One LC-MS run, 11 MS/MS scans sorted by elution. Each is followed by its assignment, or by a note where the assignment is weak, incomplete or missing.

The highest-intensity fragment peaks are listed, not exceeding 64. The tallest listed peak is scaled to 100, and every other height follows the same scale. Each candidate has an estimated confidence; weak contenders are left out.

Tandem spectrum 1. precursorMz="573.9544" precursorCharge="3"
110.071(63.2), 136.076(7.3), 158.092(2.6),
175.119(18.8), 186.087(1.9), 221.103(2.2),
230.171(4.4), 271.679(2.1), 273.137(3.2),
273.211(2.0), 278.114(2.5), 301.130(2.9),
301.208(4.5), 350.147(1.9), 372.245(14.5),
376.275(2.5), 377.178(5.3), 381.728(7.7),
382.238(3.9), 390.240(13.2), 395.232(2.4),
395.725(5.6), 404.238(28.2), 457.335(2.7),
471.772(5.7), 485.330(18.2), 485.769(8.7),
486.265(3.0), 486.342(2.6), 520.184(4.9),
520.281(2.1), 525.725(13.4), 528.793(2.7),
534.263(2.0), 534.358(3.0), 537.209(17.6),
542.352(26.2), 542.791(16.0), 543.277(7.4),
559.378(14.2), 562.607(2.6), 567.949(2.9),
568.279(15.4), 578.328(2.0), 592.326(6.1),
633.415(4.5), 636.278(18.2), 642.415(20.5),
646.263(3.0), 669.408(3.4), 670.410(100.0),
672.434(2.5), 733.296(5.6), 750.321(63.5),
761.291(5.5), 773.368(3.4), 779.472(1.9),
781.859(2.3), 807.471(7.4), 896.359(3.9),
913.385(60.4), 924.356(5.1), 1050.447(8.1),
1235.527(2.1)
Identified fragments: 175.12 is y1, 377.18 is y3, 537.21 is y4, 636.28 is y5, 750.32 is y6, 913.39 is y7, 1050.45 is y8, 525.73 is y8++, 1235.53 is y10, 301.21 is b1, 372.25 is b2, 485.33 is b3, 542.35 is b4, 670.41 is b5, 807.47 is b6, 404.24 is b6++, 485.77 is b7++, 542.79 is b8++, 592.33 is b9++, 773.37 is b12++, 158.09 is y1-NH3, 520.18 is y4-NH3, 733.30 is y6-NH3, 896.36 is y7-NH3, 395.23 is b6-H2O++, 395.73 is b6-NH3++, 273.21 is a1, 457.34 is a3, 642.42 is a5, 779.47 is a6, 567.95 is p-H2O+++, 568.28 is p-NH3+++, 186.09 is internal-GQ, 273.14 is internal-HY-CO, 278.11 is internal-YN, 301.13 is internal-HY, 110.07 is imm(H), 136.08 is imm(Y), 230.17 is cleaved tag
Sequences that fit:
* [TMT6plex]-AAIGQHYNVC[Carbamidomethyl]SDR [confident]
Error: +3.0 ppm; Bonds covered: 11 of 12

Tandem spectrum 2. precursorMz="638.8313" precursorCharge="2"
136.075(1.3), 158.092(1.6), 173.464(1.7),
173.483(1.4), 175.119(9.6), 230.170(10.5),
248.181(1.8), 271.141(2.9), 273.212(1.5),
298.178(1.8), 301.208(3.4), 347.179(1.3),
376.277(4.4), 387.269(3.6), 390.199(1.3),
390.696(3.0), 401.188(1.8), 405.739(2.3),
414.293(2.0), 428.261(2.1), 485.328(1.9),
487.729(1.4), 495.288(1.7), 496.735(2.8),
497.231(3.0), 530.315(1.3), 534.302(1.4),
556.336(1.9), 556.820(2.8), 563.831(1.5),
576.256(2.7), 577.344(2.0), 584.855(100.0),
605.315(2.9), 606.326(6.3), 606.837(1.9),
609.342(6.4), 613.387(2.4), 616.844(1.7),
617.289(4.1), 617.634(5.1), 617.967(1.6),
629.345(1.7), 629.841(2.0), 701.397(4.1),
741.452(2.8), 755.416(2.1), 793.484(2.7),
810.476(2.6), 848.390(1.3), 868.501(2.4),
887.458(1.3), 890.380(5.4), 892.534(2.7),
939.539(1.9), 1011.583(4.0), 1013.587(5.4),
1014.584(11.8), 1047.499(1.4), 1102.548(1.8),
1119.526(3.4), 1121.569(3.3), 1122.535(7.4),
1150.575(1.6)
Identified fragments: 175.12 is y1, 387.27 is y3, 701.40 is y7, 887.46 is y9, 390.20 is b1, 576.26 is b3, 890.38 is b7, 1102.55 is b9, 158.09 is y1-NH3, 230.17 is cleaved tag
Sequences that fit:
* [TMT6plex]-C[Carbamidomethyl]ADAGADIVR [fairly confident]
Error: +2.8 ppm; Bonds covered: 4 of 9

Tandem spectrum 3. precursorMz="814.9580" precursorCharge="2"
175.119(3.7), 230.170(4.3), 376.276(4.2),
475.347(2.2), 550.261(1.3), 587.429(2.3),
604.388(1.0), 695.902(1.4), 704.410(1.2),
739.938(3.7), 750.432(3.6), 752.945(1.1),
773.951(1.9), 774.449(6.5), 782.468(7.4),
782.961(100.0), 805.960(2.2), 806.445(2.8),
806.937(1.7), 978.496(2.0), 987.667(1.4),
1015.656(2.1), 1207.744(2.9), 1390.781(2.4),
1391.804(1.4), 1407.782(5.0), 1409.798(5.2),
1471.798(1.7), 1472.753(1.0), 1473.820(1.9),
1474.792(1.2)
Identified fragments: 175.12 is y1, 587.43 is b1, 1015.66 is b5, 550.26 is y4-CH4SO, 987.67 is a5, 782.96 is p-CH4SO++, 805.96 is p-H2O++, 806.45 is p-NH3++, 230.17 is cleaved tag
Sequences that fit:
* [TMT6plex]-K[TMT6plex]IVSEM[Oxidation]YER [fairly confident]
Error: +0.3 ppm; Bonds covered: 3 of 8

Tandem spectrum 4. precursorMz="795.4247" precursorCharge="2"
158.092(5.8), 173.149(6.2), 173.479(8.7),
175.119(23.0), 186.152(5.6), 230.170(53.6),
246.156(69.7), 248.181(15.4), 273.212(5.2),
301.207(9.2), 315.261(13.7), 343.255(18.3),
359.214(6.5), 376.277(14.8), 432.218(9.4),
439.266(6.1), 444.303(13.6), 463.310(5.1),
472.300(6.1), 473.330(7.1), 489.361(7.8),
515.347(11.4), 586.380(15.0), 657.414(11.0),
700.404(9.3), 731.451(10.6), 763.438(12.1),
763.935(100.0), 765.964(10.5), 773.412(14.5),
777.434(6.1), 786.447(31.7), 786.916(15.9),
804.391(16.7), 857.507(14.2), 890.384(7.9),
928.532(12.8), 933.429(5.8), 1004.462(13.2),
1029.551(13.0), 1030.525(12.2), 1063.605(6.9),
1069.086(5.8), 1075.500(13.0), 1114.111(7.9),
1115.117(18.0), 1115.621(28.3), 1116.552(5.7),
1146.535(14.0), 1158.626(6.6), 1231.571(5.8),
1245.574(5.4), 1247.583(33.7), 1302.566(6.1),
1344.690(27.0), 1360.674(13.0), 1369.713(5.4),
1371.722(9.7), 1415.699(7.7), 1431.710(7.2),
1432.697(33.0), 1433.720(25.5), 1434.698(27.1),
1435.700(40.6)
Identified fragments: 175.12 is y1, 246.16 is y2, 432.22 is y4, 804.39 is y8, 933.43 is y9, 1004.46 is y10, 1075.50 is y11, 1146.54 is y12, 1247.58 is y13, 343.26 is b1, 444.30 is b2, 515.35 is b3, 586.38 is b4, 657.41 is b5, 786.45 is b6, 857.51 is b7, 928.53 is b8, 1158.63 is b10, 1344.69 is b12, 1415.70 is b13, 158.09 is y1-NH3, 315.26 is a1, 786.92 is p-NH3++, 230.17 is cleaved tag
Sequences that fit:
* [TMT6plex]-LTAAAEAATEADAR [confident]
Error: +5.6 ppm; Bonds covered: 11 of 13; Protein: Flagellar radial spoke protein 2 (RSP2, Q6UBQ3)

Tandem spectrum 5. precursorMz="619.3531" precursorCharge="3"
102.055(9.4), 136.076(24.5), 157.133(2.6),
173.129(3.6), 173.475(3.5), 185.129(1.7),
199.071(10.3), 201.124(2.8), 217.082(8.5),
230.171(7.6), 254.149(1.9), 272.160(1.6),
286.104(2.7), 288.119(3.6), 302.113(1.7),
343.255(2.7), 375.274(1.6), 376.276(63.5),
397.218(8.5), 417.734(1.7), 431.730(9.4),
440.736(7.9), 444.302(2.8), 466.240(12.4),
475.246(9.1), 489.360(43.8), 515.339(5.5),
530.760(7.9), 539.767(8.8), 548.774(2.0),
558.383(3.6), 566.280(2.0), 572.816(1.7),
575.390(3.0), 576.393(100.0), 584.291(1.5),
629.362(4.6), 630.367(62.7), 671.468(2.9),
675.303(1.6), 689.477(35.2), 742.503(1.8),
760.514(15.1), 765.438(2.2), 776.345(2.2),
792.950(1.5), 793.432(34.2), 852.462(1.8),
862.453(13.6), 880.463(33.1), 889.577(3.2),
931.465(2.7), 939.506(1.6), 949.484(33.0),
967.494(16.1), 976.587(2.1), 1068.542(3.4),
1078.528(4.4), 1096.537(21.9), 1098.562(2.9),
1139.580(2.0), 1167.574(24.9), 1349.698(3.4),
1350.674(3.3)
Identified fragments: 376.28 is y1, 489.36 is y2, 576.39 is y3, 689.48 is y4, 760.51 is y5, 976.59 is y7, 343.26 is b1, 444.30 is b2, 515.34 is b3, 630.37 is b4, 793.43 is b5, 880.46 is b6, 967.49 is b7, 1096.54 is b8, 1167.57 is b9, 558.38 is y3-H2O, 671.47 is y4-H2O, 742.50 is y5-H2O, 862.45 is b6-H2O, 949.48 is b7-H2O, 1078.53 is b8-H2O, 765.44 is a5, 852.46 is a6, 939.51 is a7, 1068.54 is a8, 1139.58 is a9, 157.13 is internal-AL-CO, 173.13 is internal-LS-CO, 185.13 is internal-AL, 199.07 is internal-SE-H2O, 201.12 is internal-LS, 217.08 is internal-SE, 254.15 is internal-ALS-H2O, 272.16 is internal-ALS, 288.12 is internal-TAD, 102.06 is imm(E), 136.08 is imm(Y), 230.17 is cleaved tag
Sequences that fit:
* [TMT6plex]-LTADYSSEALSIK[TMT6plex] [confident]
Error: +1.6 ppm; Bonds covered: 12 of 12; Protein: Uncharacterized protein (CHLRE_01g013700v5, A8HPF4)

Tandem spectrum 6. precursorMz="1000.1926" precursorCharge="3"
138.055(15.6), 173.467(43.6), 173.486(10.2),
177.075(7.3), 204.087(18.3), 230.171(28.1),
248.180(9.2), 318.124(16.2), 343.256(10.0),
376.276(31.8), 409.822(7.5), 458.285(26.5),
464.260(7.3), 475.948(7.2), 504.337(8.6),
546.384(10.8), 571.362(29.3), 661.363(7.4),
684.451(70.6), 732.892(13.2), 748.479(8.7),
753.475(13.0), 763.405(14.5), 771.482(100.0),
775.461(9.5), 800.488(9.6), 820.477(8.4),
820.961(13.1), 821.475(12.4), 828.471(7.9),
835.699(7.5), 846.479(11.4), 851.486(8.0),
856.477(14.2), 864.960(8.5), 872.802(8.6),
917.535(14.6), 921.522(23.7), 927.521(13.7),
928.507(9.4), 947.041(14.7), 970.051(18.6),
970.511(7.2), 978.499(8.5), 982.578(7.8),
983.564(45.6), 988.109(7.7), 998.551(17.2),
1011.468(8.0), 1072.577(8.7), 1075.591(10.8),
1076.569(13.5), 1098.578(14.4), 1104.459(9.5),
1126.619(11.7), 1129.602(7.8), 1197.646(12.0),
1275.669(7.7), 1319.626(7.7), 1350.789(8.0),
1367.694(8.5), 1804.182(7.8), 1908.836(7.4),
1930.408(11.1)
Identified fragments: 376.28 is y1, 504.34 is y2, 775.46 is y5, 846.48 is y6, 917.54 is y7, 1075.59 is y9, 856.48 is b7, 927.52 is b8, 998.55 is b9, 1126.62 is b11, 1197.65 is b12, 828.47 is y6-H2O, 1129.60 is y10-NH3, 1098.58 is y22-H2O++, 230.17 is cleaved tag
Sequences that fit:
* [TMT6plex]-AGEVQAAAAGAAEQAQAQASAAAAEAQK[TMT6plex] [fairly confident]
Error: +1.3 ppm; Bonds covered: 11 of 27; Protein: ADP-ribosylglycohydrolase (CHLRE_11g477950v5, A0A2K3D8I0)

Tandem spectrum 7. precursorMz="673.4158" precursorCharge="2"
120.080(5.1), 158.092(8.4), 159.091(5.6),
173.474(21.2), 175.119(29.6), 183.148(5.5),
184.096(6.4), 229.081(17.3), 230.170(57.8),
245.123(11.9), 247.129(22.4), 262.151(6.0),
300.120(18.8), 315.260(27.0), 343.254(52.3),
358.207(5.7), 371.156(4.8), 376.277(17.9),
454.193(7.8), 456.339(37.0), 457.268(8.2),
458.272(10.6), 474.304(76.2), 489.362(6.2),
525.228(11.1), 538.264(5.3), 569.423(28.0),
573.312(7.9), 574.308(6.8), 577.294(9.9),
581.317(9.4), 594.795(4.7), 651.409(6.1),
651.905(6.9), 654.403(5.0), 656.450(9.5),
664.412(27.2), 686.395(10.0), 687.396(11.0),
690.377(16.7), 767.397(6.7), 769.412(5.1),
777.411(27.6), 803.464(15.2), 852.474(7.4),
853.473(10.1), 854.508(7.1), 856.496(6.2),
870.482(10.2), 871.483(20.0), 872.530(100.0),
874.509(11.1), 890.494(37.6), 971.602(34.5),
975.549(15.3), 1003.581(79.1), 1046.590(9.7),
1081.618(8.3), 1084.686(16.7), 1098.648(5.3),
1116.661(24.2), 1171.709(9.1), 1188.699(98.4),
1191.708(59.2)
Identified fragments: 175.12 is y1, 262.15 is y2, 474.30 is y4, 690.38 is y6, 777.41 is y7, 890.49 is y8, 1003.58 is y9, 343.25 is b1, 456.34 is b2, 569.42 is b3, 656.45 is b4, 872.53 is b6, 971.60 is b7, 1084.69 is b8, 1171.71 is b9, 158.09 is y1-NH3, 245.12 is y2-NH3, 358.21 is y3-NH3, 315.26 is a1, 664.41 is p-H2O++, 230.17 is cleaved tag
Sequences that fit:
* [TMT6plex]-ILISTDVLSR [confident]
Error: -0.7 ppm; Bonds covered: 8 of 9; Protein: RNA helicase (CHLRE_06g306850v5, A0A2K3DRJ8)

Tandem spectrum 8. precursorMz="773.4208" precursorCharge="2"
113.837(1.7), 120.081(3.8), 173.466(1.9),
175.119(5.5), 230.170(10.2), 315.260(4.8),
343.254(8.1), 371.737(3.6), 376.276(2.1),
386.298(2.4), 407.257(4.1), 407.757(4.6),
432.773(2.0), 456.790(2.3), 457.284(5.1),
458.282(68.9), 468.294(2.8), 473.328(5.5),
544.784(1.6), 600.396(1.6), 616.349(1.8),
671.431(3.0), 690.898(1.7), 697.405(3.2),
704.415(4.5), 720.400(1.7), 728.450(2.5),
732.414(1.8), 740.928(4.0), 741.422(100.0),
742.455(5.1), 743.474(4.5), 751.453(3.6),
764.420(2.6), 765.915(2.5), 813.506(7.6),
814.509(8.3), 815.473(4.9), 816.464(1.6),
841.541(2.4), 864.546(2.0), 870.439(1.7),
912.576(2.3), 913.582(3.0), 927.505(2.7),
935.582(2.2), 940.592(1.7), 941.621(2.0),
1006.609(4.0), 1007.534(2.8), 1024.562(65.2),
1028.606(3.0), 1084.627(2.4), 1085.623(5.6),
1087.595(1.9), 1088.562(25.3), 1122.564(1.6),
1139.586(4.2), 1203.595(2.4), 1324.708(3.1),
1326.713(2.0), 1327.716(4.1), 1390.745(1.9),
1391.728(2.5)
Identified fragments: 175.12 is y1, 1088.56 is y10, 544.78 is y10++, 1203.60 is y11, 343.25 is b1, 458.28 is b2, 751.45 is b5, 864.55 is b6, 935.58 is b7, 1006.61 is b8, 927.51 is y9-CH4SO, 1024.56 is y10-CH4SO, 1139.59 is y11-CH4SO, 315.26 is a1, 741.42 is p-CH4SO++, 764.42 is p-H2O++, 230.17 is cleaved tag
Sequences that fit:
* [TMT6plex]-LDPPVLAAM[Oxidation]MSR [tentative]
* [TMT6plex]-LDPPVLAAMM[Oxidation]SR [tentative]
Positional isomers that this scan does not fully resolve.
Protein: EF-hand domain-containing protein (CHLRE_03g200050v5, A8IXR0)

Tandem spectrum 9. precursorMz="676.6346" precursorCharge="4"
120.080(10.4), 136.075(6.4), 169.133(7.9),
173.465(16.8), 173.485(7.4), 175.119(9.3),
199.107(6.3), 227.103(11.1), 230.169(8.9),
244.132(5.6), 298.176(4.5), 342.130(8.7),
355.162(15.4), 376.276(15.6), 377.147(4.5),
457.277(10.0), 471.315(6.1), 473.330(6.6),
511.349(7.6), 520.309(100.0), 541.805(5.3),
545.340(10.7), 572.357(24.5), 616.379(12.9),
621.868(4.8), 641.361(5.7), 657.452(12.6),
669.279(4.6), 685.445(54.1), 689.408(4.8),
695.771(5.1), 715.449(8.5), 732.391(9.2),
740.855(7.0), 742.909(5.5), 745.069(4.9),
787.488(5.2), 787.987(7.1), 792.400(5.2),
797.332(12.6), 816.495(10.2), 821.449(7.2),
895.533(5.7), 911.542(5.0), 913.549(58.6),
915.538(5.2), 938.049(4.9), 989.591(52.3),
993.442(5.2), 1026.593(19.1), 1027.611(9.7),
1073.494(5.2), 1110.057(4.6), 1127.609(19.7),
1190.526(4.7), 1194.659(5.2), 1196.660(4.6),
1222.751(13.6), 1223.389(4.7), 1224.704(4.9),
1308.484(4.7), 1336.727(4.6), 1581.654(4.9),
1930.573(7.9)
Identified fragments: 175.12 is y1, 545.34 is y5, 616.38 is y6, 715.45 is y7, 816.50 is y8, 913.55 is y9, 457.28 is y9++, 1222.75 is y12, 572.36 is b4, 685.45 is b5, 911.54 is b7, 1127.61 is b9, 895.53 is y9-H2O, 657.45 is a5, 244.13 is internal-VSG, 298.18 is internal-PTV, 342.13 is internal-PED, 355.16 is internal-PEQ, 230.17 is cleaved tag
Sequences that fit:
* [TMT6plex]-VVSGLPEDTPEQPVLPTVAGVTLR [fairly confident]
Error: +1.3 ppm; Bonds covered: 11 of 23; Protein: Uncharacterized protein (CHLRE_03g166050v5, A8IFC8)

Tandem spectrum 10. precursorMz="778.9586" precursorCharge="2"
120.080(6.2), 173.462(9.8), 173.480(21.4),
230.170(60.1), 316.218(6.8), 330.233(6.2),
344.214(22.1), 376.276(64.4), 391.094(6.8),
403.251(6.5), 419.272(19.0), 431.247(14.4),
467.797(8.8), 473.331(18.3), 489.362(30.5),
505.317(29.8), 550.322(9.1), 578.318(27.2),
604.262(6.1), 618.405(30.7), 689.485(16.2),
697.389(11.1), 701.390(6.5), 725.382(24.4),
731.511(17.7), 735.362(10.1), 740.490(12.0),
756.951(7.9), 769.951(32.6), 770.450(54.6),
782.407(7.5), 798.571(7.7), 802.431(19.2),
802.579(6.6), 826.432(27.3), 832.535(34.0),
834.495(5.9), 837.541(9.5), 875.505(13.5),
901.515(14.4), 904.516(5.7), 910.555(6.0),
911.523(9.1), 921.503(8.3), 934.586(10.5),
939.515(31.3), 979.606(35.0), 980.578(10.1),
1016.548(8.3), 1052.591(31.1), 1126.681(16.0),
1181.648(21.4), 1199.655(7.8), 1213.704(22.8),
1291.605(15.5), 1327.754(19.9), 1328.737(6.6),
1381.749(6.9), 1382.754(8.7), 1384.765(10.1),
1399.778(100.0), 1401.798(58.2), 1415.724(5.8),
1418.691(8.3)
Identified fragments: 376.28 is y1, 505.32 is y2, 618.41 is y3, 832.54 is y5, 979.61 is y6, 1126.68 is y7, 1213.70 is y8, 344.21 is b1, 431.25 is b2, 578.32 is b3, 725.38 is b4, 826.43 is b5, 939.52 is b6, 1052.59 is b7, 1181.65 is b8, 921.50 is b6-H2O, 316.22 is a1, 403.25 is a2, 550.32 is a3, 697.39 is a4, 911.52 is a6, 769.95 is p-H2O++, 770.45 is p-NH3++, 120.08 is imm(F), 230.17 is cleaved tag
Sequences that fit:
* [TMT6plex]-NSFFTLLEK[TMT6plex] [confident]
Error: +0.7 ppm; Bonds covered: 8 of 8; Protein: DNA-directed RNA polymerase subunit beta N-terminal section (rpoB1, Q8HTL6)

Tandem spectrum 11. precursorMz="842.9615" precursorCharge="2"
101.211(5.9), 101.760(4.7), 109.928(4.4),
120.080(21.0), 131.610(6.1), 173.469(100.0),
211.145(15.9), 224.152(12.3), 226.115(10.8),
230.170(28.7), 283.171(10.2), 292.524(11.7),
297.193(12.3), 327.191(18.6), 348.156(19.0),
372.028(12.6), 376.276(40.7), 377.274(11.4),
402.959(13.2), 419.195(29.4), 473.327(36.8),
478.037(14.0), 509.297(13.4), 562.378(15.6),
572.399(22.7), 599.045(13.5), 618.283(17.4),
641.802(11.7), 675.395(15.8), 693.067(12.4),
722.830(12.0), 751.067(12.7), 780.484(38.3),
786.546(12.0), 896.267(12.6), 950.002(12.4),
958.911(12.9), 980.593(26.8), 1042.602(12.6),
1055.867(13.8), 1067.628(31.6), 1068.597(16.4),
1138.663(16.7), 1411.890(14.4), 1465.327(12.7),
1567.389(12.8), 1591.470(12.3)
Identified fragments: 376.28 is y1, 562.38 is y3, 780.48 is y5, 980.59 is y7, 1067.63 is y8, 1138.66 is y9, 348.16 is b3, 419.20 is b4, 618.28 is b6, 120.08 is imm(F), 230.17 is cleaved tag
Sequences that fit:
* [Acetyl]-SAFAQASSLFASVK[TMT6plex] [confident]
Error: +2.9 ppm; Bonds covered: 8 of 13; Protein: Glycolipid transfer protein domain-containing protein (CHLRE_12g519450v5, A0A2K3D402)

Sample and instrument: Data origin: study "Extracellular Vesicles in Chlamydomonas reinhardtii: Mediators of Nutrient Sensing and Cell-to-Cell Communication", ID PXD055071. Organism: Chlamydomonas reinhardtii. Experimental condition: material: extracellular vesicles from culture medium. Protease for the digest: trypsin. MS/MS on Orbitrap Fusion, fragmentation by HCD.